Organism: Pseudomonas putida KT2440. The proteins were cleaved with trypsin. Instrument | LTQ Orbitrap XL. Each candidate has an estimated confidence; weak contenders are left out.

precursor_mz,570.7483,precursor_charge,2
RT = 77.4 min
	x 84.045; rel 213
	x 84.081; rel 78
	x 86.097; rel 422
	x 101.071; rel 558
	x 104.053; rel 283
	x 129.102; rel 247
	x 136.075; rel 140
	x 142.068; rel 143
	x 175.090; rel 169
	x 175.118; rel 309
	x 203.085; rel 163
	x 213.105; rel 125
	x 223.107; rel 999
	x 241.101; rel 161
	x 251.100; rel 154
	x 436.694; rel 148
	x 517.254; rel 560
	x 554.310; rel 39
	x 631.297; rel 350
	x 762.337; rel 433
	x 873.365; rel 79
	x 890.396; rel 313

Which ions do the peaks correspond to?
y1+ at 175.12, y4+ at 517.25, y5+ at 631.30, y6+ at 762.34, y7+ at 890.40, b2+ at 251.10, y7-NH3+ at 873.37, a2+ at 223.11, Q-NH3 immonium at 84.05, Q immonium at 101.07, M immonium at 104.05, Y immonium at 136.08

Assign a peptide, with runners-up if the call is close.
SYQMNPMNR
ID confidence: 0.99

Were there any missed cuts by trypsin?
Missed cleavages: none.